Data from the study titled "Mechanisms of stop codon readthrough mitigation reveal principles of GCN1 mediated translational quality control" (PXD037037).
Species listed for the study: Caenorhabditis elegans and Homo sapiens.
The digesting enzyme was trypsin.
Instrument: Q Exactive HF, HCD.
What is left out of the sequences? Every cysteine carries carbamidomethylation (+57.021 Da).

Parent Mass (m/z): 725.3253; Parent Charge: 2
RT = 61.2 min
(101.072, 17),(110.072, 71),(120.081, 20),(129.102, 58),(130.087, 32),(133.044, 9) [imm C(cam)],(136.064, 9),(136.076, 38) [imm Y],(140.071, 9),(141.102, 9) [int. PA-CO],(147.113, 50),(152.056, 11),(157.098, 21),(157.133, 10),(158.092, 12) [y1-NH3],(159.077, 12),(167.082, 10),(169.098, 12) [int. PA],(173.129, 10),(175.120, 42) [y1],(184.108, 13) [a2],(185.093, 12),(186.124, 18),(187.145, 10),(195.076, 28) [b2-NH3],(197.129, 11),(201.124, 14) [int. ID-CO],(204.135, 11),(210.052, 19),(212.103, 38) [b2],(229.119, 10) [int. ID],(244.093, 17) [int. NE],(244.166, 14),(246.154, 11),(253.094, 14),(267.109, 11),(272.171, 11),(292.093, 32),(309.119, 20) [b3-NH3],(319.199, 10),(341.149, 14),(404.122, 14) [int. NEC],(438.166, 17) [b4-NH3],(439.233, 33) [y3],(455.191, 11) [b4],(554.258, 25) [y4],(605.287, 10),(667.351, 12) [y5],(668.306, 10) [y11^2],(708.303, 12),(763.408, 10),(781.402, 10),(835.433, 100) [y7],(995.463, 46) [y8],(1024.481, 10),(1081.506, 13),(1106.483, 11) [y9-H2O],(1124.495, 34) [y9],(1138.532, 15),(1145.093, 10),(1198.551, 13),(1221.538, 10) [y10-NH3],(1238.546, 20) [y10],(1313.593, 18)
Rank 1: NPNECPAIDYTR
Reliability: confident
Mods: only the fixed ones; Calculated monoisotopic mass: 1448.6354 Da; Precursor error: +0.4 ppm; Intensity explained: 48%; Bonds covered: 9 of 11; Protein: MOB-like protein phocein (mob-4, P34349); Protein positions: 115-126; Order not fixed by the main ion series: P6-A7, Y10-T11